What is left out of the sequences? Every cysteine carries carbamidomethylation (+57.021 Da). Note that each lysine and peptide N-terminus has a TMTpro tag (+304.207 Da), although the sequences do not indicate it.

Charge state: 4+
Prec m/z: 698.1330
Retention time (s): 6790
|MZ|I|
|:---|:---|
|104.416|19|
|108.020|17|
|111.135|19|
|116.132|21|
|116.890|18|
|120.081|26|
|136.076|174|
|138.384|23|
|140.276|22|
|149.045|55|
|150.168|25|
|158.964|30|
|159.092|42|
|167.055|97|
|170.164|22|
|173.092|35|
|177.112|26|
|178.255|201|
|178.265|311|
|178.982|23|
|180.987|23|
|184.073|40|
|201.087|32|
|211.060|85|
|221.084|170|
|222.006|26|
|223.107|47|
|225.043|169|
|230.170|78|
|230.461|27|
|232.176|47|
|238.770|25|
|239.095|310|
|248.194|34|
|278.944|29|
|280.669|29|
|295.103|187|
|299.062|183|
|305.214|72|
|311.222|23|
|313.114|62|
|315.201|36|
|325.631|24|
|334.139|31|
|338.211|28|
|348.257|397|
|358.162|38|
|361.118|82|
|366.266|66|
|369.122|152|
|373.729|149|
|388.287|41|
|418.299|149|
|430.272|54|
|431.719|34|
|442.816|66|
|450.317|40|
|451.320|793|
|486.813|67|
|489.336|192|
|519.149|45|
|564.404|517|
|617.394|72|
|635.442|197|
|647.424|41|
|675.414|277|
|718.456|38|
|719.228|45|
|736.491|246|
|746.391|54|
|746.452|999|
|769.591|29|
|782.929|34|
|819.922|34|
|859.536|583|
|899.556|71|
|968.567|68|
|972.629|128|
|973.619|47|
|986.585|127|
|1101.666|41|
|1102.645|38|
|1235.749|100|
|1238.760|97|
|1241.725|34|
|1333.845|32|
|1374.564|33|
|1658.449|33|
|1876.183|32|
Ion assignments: 451.320 (y1 +K), 564.404 (y2 +I), 635.442 (y3 +A), 736.491 (y4 +T), 899.556 (y5 +Y), 986.585 (y6 +S), 418.299 (b1 +L), 489.336 (b2 +A), 675.414 (b3 +W), 746.452 (b4 +A), 859.536 (b5 +L), 972.629 (b6 +I), 1101.666 (b7 +E), 968.567 (y6-H2O), 647.424 (a3), 718.456 (a4), 173.092 (int. TA), 201.087 (int. EA), 358.162 (int. IED), 361.118 (int. CEA), 519.149 (int. EDNC), 136.076 (imm Y), 159.092 (imm W), 305.214 (tag ion)
What it could be:
1) LAWALIEDNCEALSYTAIK - 99%
PTMs: only the fixed ones
Elemental formula: C114[13C]14H203N25[15N]4O37S
Cleavages seen: 13 of 18
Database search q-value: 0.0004
Protein's organism: Mus musculus
Precursor neutral mass: 2788.503 Da
Order not shown by the fragments: D8-L13

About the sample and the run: The biological source of the sample is Mus musculus. The sample: material: heart. Peptides were produced with trypsin as the protease. Instrument: Orbitrap Fusion Lumos, HCD.